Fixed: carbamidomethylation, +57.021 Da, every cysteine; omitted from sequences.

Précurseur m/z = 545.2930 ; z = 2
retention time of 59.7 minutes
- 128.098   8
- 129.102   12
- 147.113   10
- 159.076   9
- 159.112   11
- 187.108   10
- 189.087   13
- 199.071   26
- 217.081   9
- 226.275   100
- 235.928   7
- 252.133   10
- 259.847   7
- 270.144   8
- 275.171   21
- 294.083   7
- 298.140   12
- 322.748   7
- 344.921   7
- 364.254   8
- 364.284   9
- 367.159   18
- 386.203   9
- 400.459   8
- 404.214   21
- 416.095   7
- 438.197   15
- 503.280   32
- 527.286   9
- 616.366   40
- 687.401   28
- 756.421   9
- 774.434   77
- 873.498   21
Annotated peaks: 147.113 [y1+], 275.171 [y3+], 404.214 [y4+], 503.280 [y5+], 616.366 [y6+], 687.401 [y7+], 774.434 [y8+], 873.498 [y9+], 217.081 [b2+], 129.102 [y1-H2O+], 386.203 [y4-H2O+], 756.421 [y8-H2O+], 199.071 [b2-H2O+], 298.140 [b3-H2O+], 189.087 [a2+], 159.076 [internal SA], 159.112 [internal SV-CO], 187.108 [internal SV]
Likeliest peptide: ESVSALVEGAK, probability 99%
Formula: C46H80N12O18
Theoretical neutral mass: 1088.5714 Da
Error: +0.1 ppm
Backbone bonds with an ion: 8 of 10
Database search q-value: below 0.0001
Order taken from the database: E1-S2, G9-A10

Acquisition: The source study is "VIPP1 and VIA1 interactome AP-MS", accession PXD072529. Species in the dataset: Synechocystis sp. PCC 6803 and Chlamydomonas reinhardtii. Conditions of this sample: extract: co-immunoprecipitation eluate, in-gel trypsin digest. Proteolysis was carried out with trypsin. Fragmented by HCD.